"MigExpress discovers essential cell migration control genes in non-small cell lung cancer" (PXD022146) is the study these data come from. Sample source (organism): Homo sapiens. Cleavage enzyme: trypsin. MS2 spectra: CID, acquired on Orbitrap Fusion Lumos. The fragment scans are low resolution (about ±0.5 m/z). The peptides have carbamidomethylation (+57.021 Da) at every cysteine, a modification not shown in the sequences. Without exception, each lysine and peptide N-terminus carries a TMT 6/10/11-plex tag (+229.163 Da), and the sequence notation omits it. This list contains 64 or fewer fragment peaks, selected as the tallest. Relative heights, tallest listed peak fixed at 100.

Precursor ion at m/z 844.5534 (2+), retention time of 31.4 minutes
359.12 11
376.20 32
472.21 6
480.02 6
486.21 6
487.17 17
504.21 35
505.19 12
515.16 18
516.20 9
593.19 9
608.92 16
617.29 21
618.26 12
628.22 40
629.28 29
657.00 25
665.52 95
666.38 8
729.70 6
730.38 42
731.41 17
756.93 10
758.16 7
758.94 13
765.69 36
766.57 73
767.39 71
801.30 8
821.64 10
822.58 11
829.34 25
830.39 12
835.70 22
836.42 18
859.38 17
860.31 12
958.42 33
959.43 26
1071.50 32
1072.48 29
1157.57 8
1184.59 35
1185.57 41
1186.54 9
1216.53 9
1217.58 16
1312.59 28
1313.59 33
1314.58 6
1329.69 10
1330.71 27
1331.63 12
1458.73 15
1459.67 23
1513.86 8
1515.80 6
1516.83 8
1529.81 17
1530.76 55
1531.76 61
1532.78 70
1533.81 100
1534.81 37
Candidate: ELKELIQK
Est. probability: 50%
Not ruled out: ELKELLQK (50%)
Mass alone cannot separate the I and L versions.
Neutral mass: 1687.092 Da
Fragment annotation for the leading candidate:
359.12 11 b1 or y1-NH3
376.20 32 y1
472.21 6 b2
480.02 6 n/a
486.21 6 y2-H2O
487.17 17 y2-NH3
504.21 35 y2
505.19 12 y2 iso1
515.16 18 n/a
516.20 9 n/a
593.19 9 n/a
608.92 16 y6^2+
617.29 21 y3
618.26 12 n/a
628.22 40 n/a
629.28 29 n/a
657.00 25 n/a
665.52 95 y7^2+
666.38 8 n/a
729.70 6 n/a
730.38 42 y4
731.41 17 y4 iso1
756.93 10 n/a
758.16 7 n/a
758.94 13 n/a
765.69 36 n/a
766.57 73 n/a
767.39 71 n/a
801.30 8 a3
821.64 10 n/a
822.58 11 n/a
829.34 25 b3
830.39 12 b3 iso1
835.70 22 parent-H2O^2+
836.42 18 parent-NH3^2+
859.38 17 y5
860.31 12 y5 iso1
958.42 33 b4
959.43 26 b4 iso1
1071.50 32 b5
1072.48 29 n/a
1157.57 8 n/a
1184.59 35 b6
1185.57 41 n/a
1186.54 9 n/a
1216.53 9 y6
1217.58 16 n/a
1312.59 28 b7
1313.59 33 n/a
1314.58 6 n/a
1329.69 10 y7
1330.71 27 n/a
1331.63 12 n/a
1458.73 15 n/a
1459.67 23 n/a
1513.86 8 n/a
1515.80 6 n/a
1516.83 8 n/a
1529.81 17 n/a
1530.76 55 n/a
1531.76 61 n/a
1532.78 70 n/a
1533.81 100 n/a
1534.81 37 n/a